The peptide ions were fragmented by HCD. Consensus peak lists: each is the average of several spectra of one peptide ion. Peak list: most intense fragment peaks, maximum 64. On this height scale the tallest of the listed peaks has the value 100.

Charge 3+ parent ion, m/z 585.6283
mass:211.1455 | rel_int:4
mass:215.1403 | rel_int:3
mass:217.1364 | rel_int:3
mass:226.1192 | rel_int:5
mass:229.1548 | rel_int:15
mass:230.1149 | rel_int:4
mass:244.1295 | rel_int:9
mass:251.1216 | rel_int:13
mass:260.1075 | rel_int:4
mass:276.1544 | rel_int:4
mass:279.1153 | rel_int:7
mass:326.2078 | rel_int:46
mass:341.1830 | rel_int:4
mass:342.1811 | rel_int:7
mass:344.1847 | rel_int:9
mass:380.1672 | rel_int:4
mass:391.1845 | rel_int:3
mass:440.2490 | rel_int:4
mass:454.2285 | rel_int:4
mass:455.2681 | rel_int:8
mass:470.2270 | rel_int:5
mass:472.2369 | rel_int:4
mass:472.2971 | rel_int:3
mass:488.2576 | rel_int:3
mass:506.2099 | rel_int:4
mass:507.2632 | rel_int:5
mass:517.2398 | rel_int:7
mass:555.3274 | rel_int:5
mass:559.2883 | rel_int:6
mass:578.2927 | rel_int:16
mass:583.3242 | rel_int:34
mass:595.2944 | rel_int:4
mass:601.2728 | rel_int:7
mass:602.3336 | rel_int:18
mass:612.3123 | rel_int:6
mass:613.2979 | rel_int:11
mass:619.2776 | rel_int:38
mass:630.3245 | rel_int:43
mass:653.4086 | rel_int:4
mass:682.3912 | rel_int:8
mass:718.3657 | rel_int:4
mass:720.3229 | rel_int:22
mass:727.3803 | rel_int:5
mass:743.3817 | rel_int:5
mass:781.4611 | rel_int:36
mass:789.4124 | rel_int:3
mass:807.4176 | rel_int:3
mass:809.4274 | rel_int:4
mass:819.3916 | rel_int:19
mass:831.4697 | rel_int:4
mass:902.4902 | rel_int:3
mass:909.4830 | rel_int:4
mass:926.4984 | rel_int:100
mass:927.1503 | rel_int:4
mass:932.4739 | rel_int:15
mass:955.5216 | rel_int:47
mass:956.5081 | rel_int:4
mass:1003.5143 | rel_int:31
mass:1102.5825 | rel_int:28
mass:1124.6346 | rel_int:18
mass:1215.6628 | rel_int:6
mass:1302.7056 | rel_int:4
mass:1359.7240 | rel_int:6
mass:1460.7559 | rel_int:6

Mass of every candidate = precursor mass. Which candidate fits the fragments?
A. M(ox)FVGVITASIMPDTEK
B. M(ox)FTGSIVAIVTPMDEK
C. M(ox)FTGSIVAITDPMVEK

B fits best.

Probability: 99%
Explained peaks:
276.1544 y2
391.1845 y3
601.2728 y5-H2O
619.2776 y5
720.3229 y6
819.3916 y7
932.4739 y8
1003.5143 y9
1102.5825 y10
1215.6628 y11
1302.7056 y12
1359.7240 y13
1460.7559 y14